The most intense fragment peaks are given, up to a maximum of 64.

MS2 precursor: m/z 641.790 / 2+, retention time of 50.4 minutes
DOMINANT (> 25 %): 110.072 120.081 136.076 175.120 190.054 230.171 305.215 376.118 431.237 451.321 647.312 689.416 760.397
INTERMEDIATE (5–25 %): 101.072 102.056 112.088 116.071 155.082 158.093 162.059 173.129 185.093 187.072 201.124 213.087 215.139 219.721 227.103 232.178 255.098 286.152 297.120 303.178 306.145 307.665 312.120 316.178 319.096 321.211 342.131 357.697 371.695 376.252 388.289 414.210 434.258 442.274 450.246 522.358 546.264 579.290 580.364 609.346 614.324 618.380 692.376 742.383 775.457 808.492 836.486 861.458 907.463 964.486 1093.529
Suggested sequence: [+42.0106]-M[+15.9949]EGFLTDQQR, 99%
PTMs: acetylation on the N-terminus and oxidation on M1
Theoretical neutral mass: 1281.5660 Da
Cleavages seen: 9 of 9
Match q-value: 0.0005
Stretches of unproven order: none
Peak assignments: immonium Q = 101.072, immonium E = 102.056, immonium R-NH3 = 112.088, immonium F = 120.081, y1-NH3 = 158.093, a1 = 162.059, y1 = 175.120, EG internal = 187.072, b1 = 190.054, LT internal = 215.139, b2-CH4SO = 255.098, y2-NH3 = 286.152, y2 = 303.178, b3-CH4SO = 312.120, b2 = 319.096, y6-H2O++ = 371.695, b3 = 376.118, y3-NH3 = 414.210, y3 = 431.237, y4 = 546.264, y5 = 647.312, y6-H2O = 742.383, y6 = 760.397, y7 = 907.463, y8 = 964.486, y9 = 1093.529

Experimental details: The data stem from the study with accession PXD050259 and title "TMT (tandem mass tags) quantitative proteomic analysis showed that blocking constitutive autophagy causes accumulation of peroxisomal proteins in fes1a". The sample was prepared from Arabidopsis thaliana. The digestion used trypsin. Spectra were recorded on Q Exactive HF using HCD fragmentation.